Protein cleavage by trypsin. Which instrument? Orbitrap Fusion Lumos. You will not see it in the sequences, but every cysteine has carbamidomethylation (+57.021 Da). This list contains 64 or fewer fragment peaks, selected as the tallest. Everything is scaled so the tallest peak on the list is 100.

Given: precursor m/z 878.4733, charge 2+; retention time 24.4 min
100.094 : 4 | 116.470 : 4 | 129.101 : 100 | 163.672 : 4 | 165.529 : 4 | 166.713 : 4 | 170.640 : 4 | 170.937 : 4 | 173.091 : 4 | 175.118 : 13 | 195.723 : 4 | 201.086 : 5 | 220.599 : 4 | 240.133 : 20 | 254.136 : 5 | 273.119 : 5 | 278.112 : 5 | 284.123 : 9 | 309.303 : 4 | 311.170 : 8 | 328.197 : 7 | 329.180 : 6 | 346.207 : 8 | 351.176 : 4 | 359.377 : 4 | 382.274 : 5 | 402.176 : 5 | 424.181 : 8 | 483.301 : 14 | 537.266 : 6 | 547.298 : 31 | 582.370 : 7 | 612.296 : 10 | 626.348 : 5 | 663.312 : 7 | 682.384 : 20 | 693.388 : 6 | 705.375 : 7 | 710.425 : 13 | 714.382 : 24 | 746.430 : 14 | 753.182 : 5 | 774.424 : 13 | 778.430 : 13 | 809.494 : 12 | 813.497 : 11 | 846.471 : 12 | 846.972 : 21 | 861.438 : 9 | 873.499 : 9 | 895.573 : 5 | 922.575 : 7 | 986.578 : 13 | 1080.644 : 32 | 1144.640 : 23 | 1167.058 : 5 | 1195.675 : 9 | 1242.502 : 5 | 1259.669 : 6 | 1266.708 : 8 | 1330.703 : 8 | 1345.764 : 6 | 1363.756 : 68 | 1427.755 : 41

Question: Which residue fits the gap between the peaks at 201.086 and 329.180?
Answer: Between the peaks lies a gap of 128.094, matching lysine (K), for which the residue mass is 128.095.

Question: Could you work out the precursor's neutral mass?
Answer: The calculation (m/z − 1.00728) × 2 returns 1754.932 Da.

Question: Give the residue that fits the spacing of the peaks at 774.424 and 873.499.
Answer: Gap of 99.075 observed, consistent with residue mass 99.068 for valine (V).

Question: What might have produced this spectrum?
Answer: AEKPADGTLVQVPM[+15.9949]KR
Estimated confidence: 0.99

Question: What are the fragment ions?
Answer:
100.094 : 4 n/a | 116.470 : 4 n/a | 129.101 : 100 n/a | 163.672 : 4 n/a | 165.529 : 4 n/a | 166.713 : 4 n/a | 170.640 : 4 n/a | 170.937 : 4 n/a | 173.091 : 4 a2 | 175.118 : 13 y1 | 195.723 : 4 n/a | 201.086 : 5 b2 | 220.599 : 4 n/a | 240.133 : 20 n/a | 254.136 : 5 n/a | 273.119 : 5 n/a | 278.112 : 5 n/a | 284.123 : 9 internal-PAD | 309.303 : 4 n/a | 311.170 : 8 b3-H2O | 328.197 : 7 n/a | 329.180 : 6 b3 | 346.207 : 8 n/a | 351.176 : 4 n/a | 359.377 : 4 n/a | 382.274 : 5 n/a | 402.176 : 5 n/a | 424.181 : 8 n/a | 483.301 : 14 y4-CH4SO | 537.266 : 6 n/a | 547.298 : 31 y4 | 582.370 : 7 y5-CH4SO | 612.296 : 10 b6 | 626.348 : 5 n/a | 663.312 : 7 n/a | 682.384 : 20 y13-CH4SO²⁺ | 693.388 : 6 n/a | 705.375 : 7 y13-H2O²⁺ | 710.425 : 13 y6-CH4SO | 714.382 : 24 y13²⁺ | 746.430 : 14 y14-CH4SO²⁺ | 753.182 : 5 n/a | 774.424 : 13 y6 | 778.430 : 13 y14²⁺ | 809.494 : 12 y7-CH4SO | 813.497 : 11 n/a | 846.471 : 12 parent-CH4SO²⁺ | 846.972 : 21 parent-CH4SO²⁺ isotope | 861.438 : 9 n/a | 873.499 : 9 y7 | 895.573 : 5 n/a | 922.575 : 7 y8-CH4SO | 986.578 : 13 y8 | 1080.644 : 32 y10-CH4SO | 1144.640 : 23 y10 | 1167.058 : 5 n/a | 1195.675 : 9 y11-CH4SO | 1242.502 : 5 n/a | 1259.669 : 6 y11 | 1266.708 : 8 y12-CH4SO | 1330.703 : 8 y12 | 1345.764 : 6 n/a | 1363.756 : 68 y13-CH4SO | 1427.755 : 41 y13

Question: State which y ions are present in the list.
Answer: y1, y4, y6, y7, y8, y10, y11, y12, y13 and y14.

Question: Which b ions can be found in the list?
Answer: b2, b3 and b6.

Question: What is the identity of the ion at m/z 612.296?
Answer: m/z 612.296: b6, the first 6 residues (AEKPAD), charge 1+.